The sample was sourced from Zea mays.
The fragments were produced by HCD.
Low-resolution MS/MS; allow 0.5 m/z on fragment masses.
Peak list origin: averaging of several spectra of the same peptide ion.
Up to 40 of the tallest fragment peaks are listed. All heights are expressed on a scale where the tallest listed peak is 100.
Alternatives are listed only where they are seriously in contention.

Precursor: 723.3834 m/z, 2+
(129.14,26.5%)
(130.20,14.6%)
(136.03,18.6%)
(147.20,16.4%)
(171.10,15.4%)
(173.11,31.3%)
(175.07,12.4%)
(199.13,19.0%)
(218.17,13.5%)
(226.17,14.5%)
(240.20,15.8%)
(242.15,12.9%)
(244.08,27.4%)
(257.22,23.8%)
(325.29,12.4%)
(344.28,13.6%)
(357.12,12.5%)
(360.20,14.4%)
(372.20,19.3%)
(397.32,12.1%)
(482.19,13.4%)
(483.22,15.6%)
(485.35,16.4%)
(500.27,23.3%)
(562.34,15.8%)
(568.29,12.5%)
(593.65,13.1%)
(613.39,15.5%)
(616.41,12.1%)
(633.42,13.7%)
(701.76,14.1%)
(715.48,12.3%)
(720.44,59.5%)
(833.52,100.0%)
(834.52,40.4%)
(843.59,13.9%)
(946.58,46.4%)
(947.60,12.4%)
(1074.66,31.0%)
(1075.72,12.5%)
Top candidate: DGAQQIISATTAAAK
Confidence in the match: confident, 99%
Mods: none
Calculated mass: 1444.7522 Da
Intensity explained: 70%
Bonds covered: 11 of 14
Residues the ladder does not order: D1-G2
Marked peaks:
y9+ 833.52
y8+ 720.44
y10+ 946.58
y9+ M+1 834.52
b2+ 173.11
y11+ 1074.66
b3+ 244.08
y1-H2O+ 129.14
b5+ 500.27
b4+ 372.20
y1+ 147.20
y6+ 562.34
b5-NH3+ 483.22
b6+ 613.39
b3-H2O+ 226.17
y4+ 360.20
y7+ 633.42
a4+ 344.28
y2+ 218.17
b5-H2O+ 482.19
y11+ M+1 1075.72
y10+ M+1 947.60
y7-NH3+ 616.41